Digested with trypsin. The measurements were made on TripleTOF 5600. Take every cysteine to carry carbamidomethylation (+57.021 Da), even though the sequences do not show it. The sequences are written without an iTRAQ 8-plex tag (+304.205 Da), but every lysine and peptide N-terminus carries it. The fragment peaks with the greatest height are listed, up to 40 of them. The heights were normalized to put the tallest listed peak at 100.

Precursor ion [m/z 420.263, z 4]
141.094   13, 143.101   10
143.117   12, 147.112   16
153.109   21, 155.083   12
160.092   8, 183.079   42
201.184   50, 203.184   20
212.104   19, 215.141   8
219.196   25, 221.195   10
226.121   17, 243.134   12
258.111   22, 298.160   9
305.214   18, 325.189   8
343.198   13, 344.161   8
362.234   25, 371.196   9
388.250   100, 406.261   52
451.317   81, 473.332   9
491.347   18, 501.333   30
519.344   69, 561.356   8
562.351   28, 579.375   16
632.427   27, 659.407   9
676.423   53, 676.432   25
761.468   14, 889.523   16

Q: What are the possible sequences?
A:
1. TLIEAGLPQK	99%

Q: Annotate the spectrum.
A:
451.317 y1+
519.344 b2+
406.261 b1+
501.333 b2-H2O+
562.351 y2-NH3+
632.427 b3+
676.432 y3+
491.347 a2+
305.214 intact tag
579.375 y2+
889.523 b6+
761.468 b4+
659.407 y3-NH3+